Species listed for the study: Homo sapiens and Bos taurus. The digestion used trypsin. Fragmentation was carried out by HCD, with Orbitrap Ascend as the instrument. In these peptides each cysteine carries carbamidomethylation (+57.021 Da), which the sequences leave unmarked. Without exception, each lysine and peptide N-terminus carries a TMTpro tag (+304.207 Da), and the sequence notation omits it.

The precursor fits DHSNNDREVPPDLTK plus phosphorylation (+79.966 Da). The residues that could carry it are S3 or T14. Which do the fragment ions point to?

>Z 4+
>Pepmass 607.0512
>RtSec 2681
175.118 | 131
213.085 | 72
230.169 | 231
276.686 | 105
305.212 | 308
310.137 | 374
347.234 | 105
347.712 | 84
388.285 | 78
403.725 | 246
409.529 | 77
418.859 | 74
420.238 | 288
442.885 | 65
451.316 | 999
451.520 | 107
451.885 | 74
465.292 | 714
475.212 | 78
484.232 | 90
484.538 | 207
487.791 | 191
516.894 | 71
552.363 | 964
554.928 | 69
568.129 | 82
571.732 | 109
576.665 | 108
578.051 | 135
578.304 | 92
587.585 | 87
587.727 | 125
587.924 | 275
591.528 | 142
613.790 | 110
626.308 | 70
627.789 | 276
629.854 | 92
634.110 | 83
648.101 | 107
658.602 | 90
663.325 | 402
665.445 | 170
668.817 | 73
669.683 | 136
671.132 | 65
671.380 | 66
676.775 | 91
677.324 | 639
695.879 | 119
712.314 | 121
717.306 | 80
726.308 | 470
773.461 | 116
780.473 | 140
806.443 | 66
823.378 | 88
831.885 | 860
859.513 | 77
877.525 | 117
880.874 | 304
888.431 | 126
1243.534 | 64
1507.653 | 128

A fit to y2 at 552.363, b9^2 at 726.308 and b12^2 at 880.874 is obtained with S3 and not with T14. The modification is assigned to S3: DHS(ph)NNDREVPPDLTK.

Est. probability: 0.99
Annotated peaks: 451.316 = y1; 552.363 = y2; 276.686 = y2^2; 665.445 = y3; 780.473 = y4; 877.525 = y5; 487.791 = y6^2; 420.238 = b1; 676.775 = b8^2; 451.520 = b8^3; 726.308 = b9^2; 484.538 = b9^3; 516.894 = b10^3; 880.874 = b12^2; 587.585 = b12^3; 859.513 = y5-H2O; 671.380 = y9-NH3^2; 627.789 = b8-H3PO4^2; 677.324 = b9-H3PO4^2; 717.306 = b9-H2O^2; 831.885 = b12-H3PO4^2; 888.431 = b13-H3PO4^2; 213.085 = internal-PD; 310.137 = internal-PPD; 305.212 = cleaved tag